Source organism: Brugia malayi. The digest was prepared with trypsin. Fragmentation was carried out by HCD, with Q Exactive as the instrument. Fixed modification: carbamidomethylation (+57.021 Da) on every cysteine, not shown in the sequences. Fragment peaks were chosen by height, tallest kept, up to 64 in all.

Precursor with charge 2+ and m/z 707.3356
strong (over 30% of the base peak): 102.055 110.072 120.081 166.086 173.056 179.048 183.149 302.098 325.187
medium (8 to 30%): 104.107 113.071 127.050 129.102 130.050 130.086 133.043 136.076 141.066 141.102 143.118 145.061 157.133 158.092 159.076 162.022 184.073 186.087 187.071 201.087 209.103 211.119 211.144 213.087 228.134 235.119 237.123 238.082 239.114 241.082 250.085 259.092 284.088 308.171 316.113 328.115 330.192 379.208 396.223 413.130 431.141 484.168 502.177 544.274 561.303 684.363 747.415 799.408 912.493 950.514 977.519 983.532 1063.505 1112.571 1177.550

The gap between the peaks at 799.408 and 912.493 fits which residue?
Subtraction gives 113.085, which matches the residue mass of leucine or isoleucine (L/I) (113.084).

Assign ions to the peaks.
110.072 imm H | 120.081 imm F | 102.055 imm E | 166.086 y1 | 173.056 b2 | 302.098 b3 | 183.149 int PI-CO | 325.187 int PIN | 561.303 y5 | 145.061 a2 | 186.087 int NA | 912.493 y8 | 158.092 int NA-CO | 187.071 int GE | 239.114 int TH | 799.408 y7 | 237.123 y2 | 983.532 y9 | 502.177 b5 | 284.088 b3-H2O | 235.119 int HP | 241.082 int EE-H2O | 211.144 int PI | 259.092 int EE | 396.223 int PINA | 431.141 b4 | 1063.505 b10 | 159.076 int GE-CO | 201.087 int EA | 413.130 b4-H2O | 316.113 int GEE | 211.119 int TH-CO | 1112.571 y10 | 1177.550 b11 | 544.274 y5-NH3 | 484.168 b5-H2O | 228.134 int IN

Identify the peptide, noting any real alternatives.
DGEEAITHPINAF
Estimated confidence: confident
Alternatives: nothing close